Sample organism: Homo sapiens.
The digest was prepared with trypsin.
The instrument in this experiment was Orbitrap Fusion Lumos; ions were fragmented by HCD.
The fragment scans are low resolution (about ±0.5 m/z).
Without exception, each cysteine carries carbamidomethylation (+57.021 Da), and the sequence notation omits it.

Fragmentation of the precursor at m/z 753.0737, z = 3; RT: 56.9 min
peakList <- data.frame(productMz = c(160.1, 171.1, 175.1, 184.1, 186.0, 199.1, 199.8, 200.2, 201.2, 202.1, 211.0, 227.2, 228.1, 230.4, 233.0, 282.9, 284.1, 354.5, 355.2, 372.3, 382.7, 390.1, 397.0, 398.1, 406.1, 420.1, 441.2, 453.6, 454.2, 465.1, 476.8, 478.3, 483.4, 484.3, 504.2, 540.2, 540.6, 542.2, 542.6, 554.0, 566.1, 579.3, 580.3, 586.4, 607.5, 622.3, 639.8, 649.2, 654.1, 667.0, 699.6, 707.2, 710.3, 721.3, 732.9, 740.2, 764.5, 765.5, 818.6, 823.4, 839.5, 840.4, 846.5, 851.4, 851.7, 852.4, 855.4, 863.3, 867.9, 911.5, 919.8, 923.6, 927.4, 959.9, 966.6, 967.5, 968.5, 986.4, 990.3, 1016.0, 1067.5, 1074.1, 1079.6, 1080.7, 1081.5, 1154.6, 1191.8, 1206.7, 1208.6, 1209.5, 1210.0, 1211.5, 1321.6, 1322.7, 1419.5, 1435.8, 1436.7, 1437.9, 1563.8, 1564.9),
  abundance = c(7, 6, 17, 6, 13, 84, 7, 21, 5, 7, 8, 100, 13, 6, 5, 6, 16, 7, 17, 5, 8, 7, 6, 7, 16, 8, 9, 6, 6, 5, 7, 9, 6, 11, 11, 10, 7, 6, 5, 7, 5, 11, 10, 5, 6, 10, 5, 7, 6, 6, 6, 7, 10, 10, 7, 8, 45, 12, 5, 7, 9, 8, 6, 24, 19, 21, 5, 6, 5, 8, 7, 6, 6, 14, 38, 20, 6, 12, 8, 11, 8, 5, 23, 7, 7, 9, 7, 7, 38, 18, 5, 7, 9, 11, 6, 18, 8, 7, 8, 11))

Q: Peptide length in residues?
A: Length: 20 residues.

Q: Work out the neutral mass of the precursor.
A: 2256.199 Da = 3 × (m/z − 1.00728).

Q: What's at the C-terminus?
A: Arginine (R)

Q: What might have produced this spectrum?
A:
  IILPEGAKNIEIDSPYEISR	near certain

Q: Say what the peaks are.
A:
| m/z | ion |
|---|---|
| 175.1 | y1 |
| 504.2 | y4 |
| 764.5 | y6 |
| 382.7 | y6²⁺ |
| 851.4 | y7 |
| 966.6 | y8 |
| 1079.6 | y9 |
| 1208.6 | y10 |
| 1321.6 | y11 |
| 1435.8 | y12 |
| 1563.8 | y13 |
| 846.5 | y15²⁺ |
| 959.9 | y17²⁺ |
| 1016.0 | y18²⁺ |
| 227.2 | b2 |
| 199.1 | a2 |
| 765.5 | y6 M+1 |
| 967.5 | y8 M+1 |
| 1080.7 | y9 M+1 |
| 1209.5 | y10 M+1 |
| 1436.7 | y12 M+1 |

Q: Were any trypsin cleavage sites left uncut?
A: Yes, 1: after K8.

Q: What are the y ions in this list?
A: y1, y4, y6, y7, y8, y9, y10, y11, y12, y13, y15, y17 and y18.